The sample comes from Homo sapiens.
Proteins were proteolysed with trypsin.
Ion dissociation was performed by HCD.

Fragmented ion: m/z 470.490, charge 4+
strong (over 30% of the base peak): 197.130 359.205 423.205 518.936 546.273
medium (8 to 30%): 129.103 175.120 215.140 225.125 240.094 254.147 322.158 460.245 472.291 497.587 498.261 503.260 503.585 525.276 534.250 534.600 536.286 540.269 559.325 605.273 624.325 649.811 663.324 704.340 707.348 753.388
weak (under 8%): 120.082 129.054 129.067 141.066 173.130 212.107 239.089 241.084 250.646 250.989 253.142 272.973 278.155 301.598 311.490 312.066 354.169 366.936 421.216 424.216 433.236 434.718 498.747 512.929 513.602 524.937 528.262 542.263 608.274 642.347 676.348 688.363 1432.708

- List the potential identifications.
  ELEELRDKNESLTM[+15.9949]R (confident, 99%)

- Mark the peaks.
  - 175.120: y1
- 212.107: y3++
- 215.140: a2
- 225.125: b2-H2O
- 322.158: y2
- 354.169: b3-H2O
- 359.205: y3-CH4SO
- 423.205: y3
- 460.245: y11+++
- 472.291: y4-CH4SO
- 498.261: b8-H2O++
- 503.260: y12+++
- 536.286: y4
- 546.273: y13+++
- 559.325: y5-CH4SO
- 663.324: b11-H2O++
- 688.363: y6-CH4SO
- 753.388: b6-NH3

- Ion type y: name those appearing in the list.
  y1, y2, y3, y4, y11, y12 and y13.

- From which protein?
  Nuclear mitotic apparatus protein 1 (NUMA1, Q14980), residues 277 to 291.

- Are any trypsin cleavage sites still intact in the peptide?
  Uncut after R6 and K8; total 2.